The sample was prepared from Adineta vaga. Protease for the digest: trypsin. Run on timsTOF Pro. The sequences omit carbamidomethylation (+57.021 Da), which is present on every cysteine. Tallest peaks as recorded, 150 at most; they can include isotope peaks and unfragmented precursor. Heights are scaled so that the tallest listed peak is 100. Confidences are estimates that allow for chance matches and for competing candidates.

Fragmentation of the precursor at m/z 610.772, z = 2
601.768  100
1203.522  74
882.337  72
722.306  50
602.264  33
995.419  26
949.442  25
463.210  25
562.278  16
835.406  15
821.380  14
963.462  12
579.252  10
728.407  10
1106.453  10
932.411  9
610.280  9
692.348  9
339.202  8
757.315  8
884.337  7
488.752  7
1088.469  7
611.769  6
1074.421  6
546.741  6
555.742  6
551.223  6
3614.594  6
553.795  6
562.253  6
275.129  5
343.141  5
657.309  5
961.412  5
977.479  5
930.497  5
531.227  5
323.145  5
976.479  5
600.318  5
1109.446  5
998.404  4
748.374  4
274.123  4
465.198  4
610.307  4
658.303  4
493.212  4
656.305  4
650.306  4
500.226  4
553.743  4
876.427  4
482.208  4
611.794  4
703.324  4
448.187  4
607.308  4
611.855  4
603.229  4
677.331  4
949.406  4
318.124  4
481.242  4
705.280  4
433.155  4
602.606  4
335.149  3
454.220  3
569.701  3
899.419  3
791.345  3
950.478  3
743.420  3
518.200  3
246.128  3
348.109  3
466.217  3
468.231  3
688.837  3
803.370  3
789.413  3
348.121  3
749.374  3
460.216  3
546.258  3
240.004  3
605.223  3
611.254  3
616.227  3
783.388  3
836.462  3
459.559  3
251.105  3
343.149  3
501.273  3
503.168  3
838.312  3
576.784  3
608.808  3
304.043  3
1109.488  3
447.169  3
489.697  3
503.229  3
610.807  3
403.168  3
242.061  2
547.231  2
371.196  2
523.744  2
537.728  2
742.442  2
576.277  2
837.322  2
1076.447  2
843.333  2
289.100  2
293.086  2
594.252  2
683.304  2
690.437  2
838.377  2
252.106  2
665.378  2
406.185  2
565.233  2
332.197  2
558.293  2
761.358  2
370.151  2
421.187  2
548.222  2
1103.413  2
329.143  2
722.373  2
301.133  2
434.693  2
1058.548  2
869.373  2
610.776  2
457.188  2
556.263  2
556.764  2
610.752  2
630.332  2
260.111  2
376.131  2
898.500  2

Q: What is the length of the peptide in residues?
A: It has 9 residues.

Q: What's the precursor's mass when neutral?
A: It is 1219.529 Da, since (m/z − 1.00728) × 2 gives that value.

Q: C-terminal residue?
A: R, arginine.

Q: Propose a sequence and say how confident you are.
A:
  QPICCVQCR [confident]

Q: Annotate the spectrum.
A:
335.149  y2
463.210  y3
562.278  y4
722.306  y5
882.337  y6
995.419  y7
546.741  y8²⁺
339.202  b3
318.124  y2-NH3
705.280  y5-NH3
433.155  y6-NH3²⁺
489.697  y7-NH3²⁺
482.208  b4-NH3
601.768  prec-H2O²⁺
602.264  prec-H2O²⁺ 13C

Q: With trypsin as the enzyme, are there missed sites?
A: Missed sites: 0.

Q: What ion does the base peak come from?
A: The ion prec-H2O²⁺ accounts for m/z 601.768: the whole peptide after loss of water.

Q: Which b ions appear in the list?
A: b3.

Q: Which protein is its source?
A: Tudor domain-containing protein (EDS130_LOCUS20807, A0A814Q844, Adineta ricciae), residues 201 to 209; it is shared, with other genes numbering 1.